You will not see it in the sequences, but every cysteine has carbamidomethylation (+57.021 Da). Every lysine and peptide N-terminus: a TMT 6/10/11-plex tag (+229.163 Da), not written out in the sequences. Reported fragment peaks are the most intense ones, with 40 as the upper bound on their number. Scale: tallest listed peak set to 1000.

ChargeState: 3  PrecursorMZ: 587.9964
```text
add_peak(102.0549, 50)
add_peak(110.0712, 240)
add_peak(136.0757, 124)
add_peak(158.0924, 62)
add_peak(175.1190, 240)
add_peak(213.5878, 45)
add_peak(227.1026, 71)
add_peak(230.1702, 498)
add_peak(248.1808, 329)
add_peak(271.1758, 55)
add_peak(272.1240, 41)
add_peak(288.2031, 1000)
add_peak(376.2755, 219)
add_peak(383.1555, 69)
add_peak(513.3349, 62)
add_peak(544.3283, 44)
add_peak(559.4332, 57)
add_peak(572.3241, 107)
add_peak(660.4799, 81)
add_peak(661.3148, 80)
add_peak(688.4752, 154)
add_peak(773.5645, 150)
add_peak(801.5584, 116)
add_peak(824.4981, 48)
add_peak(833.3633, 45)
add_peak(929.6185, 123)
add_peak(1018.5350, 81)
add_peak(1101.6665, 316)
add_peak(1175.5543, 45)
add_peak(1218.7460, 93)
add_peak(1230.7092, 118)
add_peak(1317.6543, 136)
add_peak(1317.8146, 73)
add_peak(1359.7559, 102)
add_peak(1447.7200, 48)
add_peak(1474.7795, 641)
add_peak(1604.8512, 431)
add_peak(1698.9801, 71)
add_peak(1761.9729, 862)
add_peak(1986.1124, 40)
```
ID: KTIQGDEEDLR (0.99)
Modifications: only the fixed ones
Chemical formula: C69[13C]8H130N18[15N]2O26
Precursor error: -0.0 ppm
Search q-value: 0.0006
Protein: Alpha-soluble NSF attachment protein (NAPA, P54920)
Precursor neutral mass: 1760.967 Da
Order not shown by the fragments: G5-D6
Peaks accounted for:
```text
add_peak(102.0549, 50) (immonium E)
add_peak(110.0712, 240) (unknown)
add_peak(136.0757, 124) (unknown)
add_peak(158.0924, 62) (y1-NH3)
add_peak(175.1190, 240) (y1)
add_peak(213.5878, 45) (unknown)
add_peak(227.1026, 71) (unknown)
add_peak(230.1702, 498) (intact tag)
add_peak(248.1808, 329) (unknown)
add_peak(271.1758, 55) (y2-NH3)
add_peak(272.1240, 41) (unknown)
add_peak(288.2031, 1000) (y2)
add_peak(376.2755, 219) (unknown)
add_peak(383.1555, 69) (unknown)
add_peak(513.3349, 62) (unknown)
add_peak(544.3283, 44) (unknown)
add_peak(559.4332, 57) (a1)
add_peak(572.3241, 107) (unknown)
add_peak(660.4799, 81) (a2)
add_peak(661.3148, 80) (y5)
add_peak(688.4752, 154) (b2)
add_peak(773.5645, 150) (a3)
add_peak(801.5584, 116) (b3)
add_peak(824.4981, 48) (unknown)
add_peak(833.3633, 45) (y7)
add_peak(929.6185, 123) (b4)
add_peak(1018.5350, 81) (unknown)
add_peak(1101.6665, 316) (b6)
add_peak(1175.5543, 45) (y10)
add_peak(1218.7460, 93) (unknown)
add_peak(1230.7092, 118) (b7)
add_peak(1317.6543, 136) (unknown)
add_peak(1317.8146, 73) (unknown)
add_peak(1359.7559, 102) (b8)
add_peak(1447.7200, 48) (unknown)
add_peak(1474.7795, 641) (b9)
add_peak(1604.8512, 431) (unknown)
add_peak(1698.9801, 71) (unknown)
add_peak(1761.9729, 862) (precursor)
add_peak(1986.1124, 40) (unknown)
```

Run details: The material is from Homo sapiens. Sample details: material: esophageal biopsy; multiplexed: Barrett's esophagus, paired adjacent normal and non-Barrett's control biopsies. The proteins had been digested by trypsin. Measurements were performed with Q Exactive HF-X as the instrument. Charge deconvolution was applied to those fragments whose charge was readable.